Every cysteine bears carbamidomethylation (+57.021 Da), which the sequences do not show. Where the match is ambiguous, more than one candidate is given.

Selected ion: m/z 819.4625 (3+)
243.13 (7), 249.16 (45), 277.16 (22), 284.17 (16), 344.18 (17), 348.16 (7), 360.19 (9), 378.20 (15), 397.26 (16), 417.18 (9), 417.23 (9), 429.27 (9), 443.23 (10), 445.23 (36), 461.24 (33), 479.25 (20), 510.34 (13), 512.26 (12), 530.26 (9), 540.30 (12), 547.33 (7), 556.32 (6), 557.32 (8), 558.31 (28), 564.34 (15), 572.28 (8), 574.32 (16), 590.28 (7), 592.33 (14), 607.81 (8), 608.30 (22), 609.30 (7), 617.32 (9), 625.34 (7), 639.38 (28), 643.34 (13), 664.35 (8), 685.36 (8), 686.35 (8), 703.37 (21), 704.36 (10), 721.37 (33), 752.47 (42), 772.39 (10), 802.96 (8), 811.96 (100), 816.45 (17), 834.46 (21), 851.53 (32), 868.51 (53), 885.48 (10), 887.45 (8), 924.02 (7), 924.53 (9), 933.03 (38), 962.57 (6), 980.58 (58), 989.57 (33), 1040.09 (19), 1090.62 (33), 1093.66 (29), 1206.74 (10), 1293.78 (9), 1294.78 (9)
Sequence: IYTTLELPTMSLIEVLEILHK 0.50; or IYTTIELPTMSLIEVLEILHK 0.50
Leucine and isoleucine cannot be told apart here.
Assigned peaks, taking the likeliest candidate:
284.17 → y2
397.26 → y3
510.34 → y4
639.38 → y5
752.47 → y6
851.53 → y7
980.58 → y8
1093.66 → y9
547.33 → y9++
1206.74 → y10
1293.78 → y11
811.96 → y14++
868.51 → y15++
933.03 → y16++
989.57 → y17++
1040.09 → y18++
1090.62 → y19++
277.16 → b2
378.20 → b3
479.25 → b4
592.33 → b5
721.37 → b6
834.46 → b7
962.57 → y8-H2O
802.96 → y14-H2O++
924.02 → y16-H2O++
360.19 → b3-H2O
461.24 → b4-H2O
574.32 → b5-H2O
703.37 → b6-H2O
816.45 → b7-H2O
249.16 → a2
564.34 → a5
243.13 → int LE
344.18 → int TLE
417.18 → int PTMS
443.23 → int LPTM
445.23 → int TTLE
530.26 → int PTMSL
643.34 → int PTMSLI
924.53 → y16-H2O++ isotope
1294.78 → y11 isotope

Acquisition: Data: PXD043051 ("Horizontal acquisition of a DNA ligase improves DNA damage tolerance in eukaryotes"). Material from Adineta vaga was analysed. Sample details: material: whole animal soluble protein extract. Proteolysis was carried out with trypsin. Spectra from timsTOF Pro.